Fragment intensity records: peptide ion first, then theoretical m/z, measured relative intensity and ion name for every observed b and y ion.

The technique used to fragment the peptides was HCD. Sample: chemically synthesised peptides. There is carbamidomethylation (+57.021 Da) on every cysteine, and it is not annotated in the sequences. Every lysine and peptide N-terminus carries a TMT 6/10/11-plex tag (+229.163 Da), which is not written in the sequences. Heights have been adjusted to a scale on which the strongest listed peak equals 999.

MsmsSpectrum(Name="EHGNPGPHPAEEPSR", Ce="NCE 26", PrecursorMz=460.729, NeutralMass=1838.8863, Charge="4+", peak_mz=[175.1190, 180.1055, 248.6395, 277.1502, 334.1717, 352.5122, 359.2037, 382.6981, 384.8631, 391.8597, 393.1931, 408.5421, 411.2088, 451.5563, 459.7352, 461.7225, 488.2463, 494.5706, 496.2717, 510.2489, 526.9214, 528.2646, 538.7596, 553.2932, 587.2860, 617.2889, 644.3074, 667.3361, 672.8182, 676.8309, 688.3260, 741.3477, 785.3788, 821.4103, 922.4377], rel_int=[30, 10, 200, 160, 679, 110, 230, 20, 20, 210, 999, 90, 280, 40, 60, 30, 110, 60, 110, 60, 10, 589, 110, 70, 959, 310, 50, 220, 90, 20, 210, 30, 290, 90, 10], assignment=["y1", "y3^2", "b2^2", "b3^2", "b4^2", "b8^3", "y3", "b5^2", "b9^3", "y11^3", "y7^2", "b10^3", "b6^2", "b11^3", "b7^2", "y8^2", "y4", "b12^3", "b2", "y9^2", "b13^3", "b8^2", "y10^2", "b3", "y11^2", "y5", "y12^2", "b4", "y13^2", "b11^2", "y6", "y14^2", "y7", "b6", "y8"])

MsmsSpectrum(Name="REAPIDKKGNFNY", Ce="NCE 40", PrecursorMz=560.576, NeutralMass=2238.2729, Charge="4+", peak_mz=[182.0812, 193.6393, 258.1606, 293.6791, 296.1241, 342.2055, 386.2713, 398.7476, 423.5957, 456.2610, 515.3139, 561.6888, 586.3510, 599.7032, 634.8900, 648.7260, 664.8900, 686.7403, 722.4034, 778.9455, 796.4879, 827.4719, 862.9904, 911.5148, 927.5117, 971.5148], rel_int=[340, 400, 749, 360, 110, 310, 140, 110, 40, 999, 709, 70, 90, 320, 50, 70, 130, 130, 50, 20, 30, 90, 30, 210, 20, 20], assignment=["y1", "b1^2", "b2^2", "b3^2", "y2", "b4^2", "b1", "b5^2", "b7^3", "b6^2", "b2", "b9^3", "b3", "b10^3", "b7^2", "b11^3", "y7^2", "b12^3", "y8^2", "y9^2", "b5", "y10^2", "y11^2", "b6", "y12^2", "y6"])

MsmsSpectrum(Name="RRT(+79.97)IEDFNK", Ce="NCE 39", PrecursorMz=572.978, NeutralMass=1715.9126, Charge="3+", peak_mz=[193.6393, 271.6898, 319.1972, 362.1969, 376.2757, 386.2713, 418.7389, 483.2602, 490.3187, 540.7737, 542.3724, 637.3871, 723.3864, 752.4140, 881.4566, 965.5131, 994.5406], rel_int=[10, 250, 10, 10, 450, 120, 40, 549, 400, 220, 30, 999, 300, 240, 90, 20, 100], assignment=["b1^2", "b2^2", "y3^2", "b3^2", "y1", "b1", "b4^2", "b5^2", "y2", "b6^2", "b2", "y3", "b3", "y4", "y5", "b5", "y6"])

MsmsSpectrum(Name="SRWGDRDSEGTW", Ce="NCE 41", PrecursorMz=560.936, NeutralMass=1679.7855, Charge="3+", peak_mz=[205.0972, 237.1553, 306.1448, 317.2022, 358.7057, 416.2192, 494.2697, 551.7832, 595.2992, 659.8205, 688.3312, 738.8551, 831.4311, 850.3690, 1022.4174, 1208.4967], rel_int=[999, 400, 216, 166, 50, 866, 216, 250, 100, 250, 216, 67, 300, 133, 150, 100], assignment=["y1", "b2^2", "y2", "b1", "b4^2", "b5^2", "b6^2", "b7^2", "b8^2", "b9^2", "b10^2", "b11^2", "b5", "y7", "y9", "y10"])

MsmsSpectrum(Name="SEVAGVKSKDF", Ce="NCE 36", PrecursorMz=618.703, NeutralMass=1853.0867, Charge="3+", peak_mz=[317.2022, 446.2448, 541.8342, 545.3132, 565.3527, 591.3683, 608.8687, 616.3503, 619.8791, 638.3711, 655.3976, 673.3718, 704.9318, 725.4031, 769.4531, 772.4402, 1082.6610, 1238.7509, 1309.7880], rel_int=[305, 999, 277, 638, 472, 139, 139, 527, 500, 194, 500, 582, 721, 638, 388, 582, 416, 166, 111], assignment=["b1", "b2", "y5^2", "b3", "b7^2", "y6^2", "b8^2", "b4", "y7^2", "y3", "y8^2", "b5", "y9^2", "y4", "y10^2", "b6", "y5", "y7", "y8"])

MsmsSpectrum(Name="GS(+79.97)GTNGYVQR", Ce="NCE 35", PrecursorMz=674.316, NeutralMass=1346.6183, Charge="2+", peak_mz=[175.1190, 287.1917, 303.1775, 402.2459, 454.1900, 565.3093, 622.3307, 736.3737, 783.3235, 837.4213, 894.4428, 946.3869, 1045.4553, 1173.5139], rel_int=[699, 170, 110, 70, 150, 60, 999, 40, 30, 30, 230, 70, 40, 30], assignment=["y1", "b1", "y2", "y3", "b2", "y4", "y5", "y6", "b6", "y7", "y8", "b7", "b8", "b9"])

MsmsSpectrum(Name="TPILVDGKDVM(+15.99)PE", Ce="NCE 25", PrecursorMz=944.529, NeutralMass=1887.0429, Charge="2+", peak_mz=[245.1132, 331.2179, 392.1486, 541.3547, 641.9104, 654.4388, 699.4238, 748.9581, 753.5072, 779.4234, 822.4758, 868.5341, 871.0021, 1020.5233, 1135.5503, 1234.6187, 1557.8396], rel_int=[48, 619, 48, 95, 48, 190, 523, 285, 380, 285, 999, 856, 190, 666, 238, 48, 95], assignment=["y2", "b1", "y3", "b3", "b8^2", "b4", "b9^2", "b10^2", "b5", "y12^2", "b11^2", "b6", "b12^2", "y7", "y8", "y9", "y12"])